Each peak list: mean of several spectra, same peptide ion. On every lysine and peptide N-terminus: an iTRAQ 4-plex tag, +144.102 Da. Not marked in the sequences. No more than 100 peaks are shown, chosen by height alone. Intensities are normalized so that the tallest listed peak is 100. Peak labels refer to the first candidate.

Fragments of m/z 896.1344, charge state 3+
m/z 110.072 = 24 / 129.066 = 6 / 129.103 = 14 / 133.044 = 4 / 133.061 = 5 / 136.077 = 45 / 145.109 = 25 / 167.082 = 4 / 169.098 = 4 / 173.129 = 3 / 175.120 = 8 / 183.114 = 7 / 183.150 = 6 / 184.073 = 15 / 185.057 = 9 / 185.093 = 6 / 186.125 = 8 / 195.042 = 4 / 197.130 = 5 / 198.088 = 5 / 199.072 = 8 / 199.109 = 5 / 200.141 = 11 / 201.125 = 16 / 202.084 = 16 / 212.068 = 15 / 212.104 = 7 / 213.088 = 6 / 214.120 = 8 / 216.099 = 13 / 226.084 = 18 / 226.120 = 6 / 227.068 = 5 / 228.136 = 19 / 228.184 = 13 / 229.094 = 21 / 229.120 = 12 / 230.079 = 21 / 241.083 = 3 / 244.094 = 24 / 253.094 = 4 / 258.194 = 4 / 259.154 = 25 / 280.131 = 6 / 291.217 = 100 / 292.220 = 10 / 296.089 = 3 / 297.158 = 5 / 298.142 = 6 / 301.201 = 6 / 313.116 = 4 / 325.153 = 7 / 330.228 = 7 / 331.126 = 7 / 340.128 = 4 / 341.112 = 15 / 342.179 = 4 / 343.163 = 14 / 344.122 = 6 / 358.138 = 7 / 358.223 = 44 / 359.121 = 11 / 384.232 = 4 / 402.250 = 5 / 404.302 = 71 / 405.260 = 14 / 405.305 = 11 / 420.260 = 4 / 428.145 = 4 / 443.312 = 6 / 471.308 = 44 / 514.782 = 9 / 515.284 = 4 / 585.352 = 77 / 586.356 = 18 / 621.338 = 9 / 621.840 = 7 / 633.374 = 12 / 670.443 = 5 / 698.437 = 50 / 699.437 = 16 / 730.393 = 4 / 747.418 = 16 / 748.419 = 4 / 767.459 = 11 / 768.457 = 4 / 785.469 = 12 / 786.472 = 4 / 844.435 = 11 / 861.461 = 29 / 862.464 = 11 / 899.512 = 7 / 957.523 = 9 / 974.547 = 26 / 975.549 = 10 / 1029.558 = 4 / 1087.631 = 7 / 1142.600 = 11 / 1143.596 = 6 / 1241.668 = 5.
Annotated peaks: 291.217 -> y1; 585.352 -> b4; 404.302 -> y2; 698.437 -> b5; 358.223 -> b2; 471.308 -> b3; 861.461 -> y6; 974.547 -> y7; 259.154 -> b1; 145.109 -> whole tag; 244.094 -> internal NE; 229.094 -> internal NN; 230.079 -> internal ND; 228.136 -> internal IN; 586.356 -> b4 isotope; 226.084 -> internal NE-H2O; 201.125 -> internal IS; 202.084 -> internal SN; 747.418 -> y5; 699.437 -> b5 isotope; 341.112 -> internal END-H2O; 184.073 -> internal SN-H2O; 343.163 -> internal ENV; 216.099 -> internal NE-CO; 785.469 -> b6; 229.120 -> internal VE; 633.374 -> y4; 844.435 -> y6-NH3; 1142.600 -> b9; 359.121 -> internal END; 200.141 -> internal IN-CO; 767.459 -> b6-H2O; 862.464 -> y6 isotope; 405.305 -> y2 isotope; 292.220 -> y1 isotope; 975.549 -> y7 isotope; 957.523 -> y7-NH3; 214.120 -> internal NV; 186.125 -> internal NV-CO; 899.512 -> b7; 331.126 -> internal SNE; 183.114 -> internal IS-H2O; 1087.631 -> y8; 325.153 -> internal ENV-H2O; 358.138 -> internal NEN; 330.228 -> a2; 344.122 -> internal NND; 1143.596 -> b9 isotope; 443.312 -> a3; 1241.668 -> b10; 670.443 -> a5; 786.472 -> b6 isotope; 730.393 -> y5-NH3; 768.457 -> b6-H2O isotope; 748.419 -> y5 isotope; 313.116 -> internal SNE-H2O; 340.128 -> internal NEN-H2O; 342.179 -> internal LNN; 173.129 -> internal IS-CO
Top candidate: NVINISNENVENDILNNNDLK (almost certain)
Chemical formula: C107[13C]6H188N32[15N]2O41 | Matched intensity: 76% | Backbone bonds with an ion: 16 of 20 | Order not shown by the fragments: E8-N9, E11-D13, N18-D19

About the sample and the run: The sample originates from Plasmodium falciparum. How were the ions fragmented? By HCD.